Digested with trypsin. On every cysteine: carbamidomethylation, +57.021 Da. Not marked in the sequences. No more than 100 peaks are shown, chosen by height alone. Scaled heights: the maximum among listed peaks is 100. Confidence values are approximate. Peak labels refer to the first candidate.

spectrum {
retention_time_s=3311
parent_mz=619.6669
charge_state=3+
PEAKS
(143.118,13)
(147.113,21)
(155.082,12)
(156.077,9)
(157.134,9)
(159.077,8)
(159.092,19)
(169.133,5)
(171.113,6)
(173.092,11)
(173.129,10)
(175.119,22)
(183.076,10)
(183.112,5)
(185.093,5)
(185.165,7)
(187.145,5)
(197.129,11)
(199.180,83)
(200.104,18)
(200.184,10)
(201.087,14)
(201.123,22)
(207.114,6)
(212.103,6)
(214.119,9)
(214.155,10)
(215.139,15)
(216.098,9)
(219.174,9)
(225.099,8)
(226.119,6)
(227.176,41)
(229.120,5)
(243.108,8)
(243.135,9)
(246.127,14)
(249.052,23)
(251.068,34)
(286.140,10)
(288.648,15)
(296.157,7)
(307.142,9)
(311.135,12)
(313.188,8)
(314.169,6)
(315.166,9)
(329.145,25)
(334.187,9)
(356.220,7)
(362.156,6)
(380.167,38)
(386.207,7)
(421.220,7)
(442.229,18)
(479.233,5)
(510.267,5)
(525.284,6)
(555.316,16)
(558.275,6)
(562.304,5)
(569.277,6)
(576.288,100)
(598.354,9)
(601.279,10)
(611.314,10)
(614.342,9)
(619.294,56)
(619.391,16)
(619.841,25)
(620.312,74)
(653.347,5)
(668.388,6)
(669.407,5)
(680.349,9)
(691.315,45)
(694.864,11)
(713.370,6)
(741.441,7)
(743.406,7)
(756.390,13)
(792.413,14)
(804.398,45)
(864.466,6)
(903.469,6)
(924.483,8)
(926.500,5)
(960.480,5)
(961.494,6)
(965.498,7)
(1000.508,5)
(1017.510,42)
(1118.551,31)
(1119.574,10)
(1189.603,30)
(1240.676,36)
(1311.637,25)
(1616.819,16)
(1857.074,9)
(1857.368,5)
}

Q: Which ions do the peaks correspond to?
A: y1 156.077, y2 243.108, y3 380.167, y4 479.233, y5 576.288, y5(2+) 288.648, y6 691.315, y7 804.398, y8 903.469, y9 960.480, y10 1017.510, y11 1118.551, y12 1189.603, b2 227.176, b3 356.220, b5 555.316, b6 668.388, y2-H2O 225.099, y3-H2O 362.156, y5-H2O 558.275, a2 199.180, internal AT-H2O 155.082, internal TG 159.077, internal PV-CO 169.133, internal AT 173.092, internal EA-H2O 183.076, internal PV 197.129, internal AQ 200.104, internal EA 201.087, internal ID-CO 201.123, internal GGV 214.119, internal LE-CO 215.139, internal TGG 216.098, internal ID 229.120, internal LE 243.135, internal EAQ-H2O 311.135, internal AQI 313.188, internal LEA 314.169, internal TGGV 315.166, internal EAQ 329.145, internal PVH 334.187, internal PVHS 421.220, internal LEAQ 442.229, a2 isotope 200.184

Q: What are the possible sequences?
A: LLEAQIATGGVIDPVHSH (confidence 99%)

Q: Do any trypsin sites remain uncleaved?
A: Missed cleavages: none.